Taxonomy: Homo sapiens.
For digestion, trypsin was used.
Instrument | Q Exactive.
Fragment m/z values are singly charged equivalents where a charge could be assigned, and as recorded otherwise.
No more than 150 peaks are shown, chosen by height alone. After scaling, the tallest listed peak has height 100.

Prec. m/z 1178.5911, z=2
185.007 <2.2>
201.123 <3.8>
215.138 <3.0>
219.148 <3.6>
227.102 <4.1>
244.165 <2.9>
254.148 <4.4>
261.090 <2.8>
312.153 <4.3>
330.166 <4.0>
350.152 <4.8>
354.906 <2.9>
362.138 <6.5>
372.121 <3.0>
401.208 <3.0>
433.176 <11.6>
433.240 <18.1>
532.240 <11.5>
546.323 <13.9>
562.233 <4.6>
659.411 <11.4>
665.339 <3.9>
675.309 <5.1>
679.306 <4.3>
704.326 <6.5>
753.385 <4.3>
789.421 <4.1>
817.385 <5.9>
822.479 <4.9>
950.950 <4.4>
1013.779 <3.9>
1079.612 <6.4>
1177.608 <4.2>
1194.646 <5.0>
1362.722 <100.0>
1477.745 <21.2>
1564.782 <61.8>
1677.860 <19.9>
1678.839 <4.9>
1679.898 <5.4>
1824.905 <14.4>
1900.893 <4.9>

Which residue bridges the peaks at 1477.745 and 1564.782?
Gap 87.037: serine (S), residue mass 87.032.

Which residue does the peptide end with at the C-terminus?
It is lysine (K).

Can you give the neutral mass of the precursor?
Computed: 2355.168 Da. Method: (m/z − 1.00728) × 2.

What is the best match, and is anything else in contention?
#1 VTEMAFLSDPADGSLYILGTQK [0.99]

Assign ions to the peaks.
  433.240 y4
  546.323 y5
  659.411 y6
  822.479 y7
  1079.612 y10
  1194.646 y11
  1362.722 y13
  1477.745 y14
  1564.782 y15
  1677.860 y16
  1824.905 y17
  201.123 b2
  330.166 b3
  532.240 b5
  679.306 b6
  312.153 b3-H2O
  261.090 internal EM
  350.152 internal MAF
  362.138 internal TEM
  433.176 internal TEMA

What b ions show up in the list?
b2, b3, b5 and b6.

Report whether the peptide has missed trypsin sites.
No.

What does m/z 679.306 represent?
At m/z 679.306: b6, corresponding to the first 6 residues (VTEMAF), charge 1+.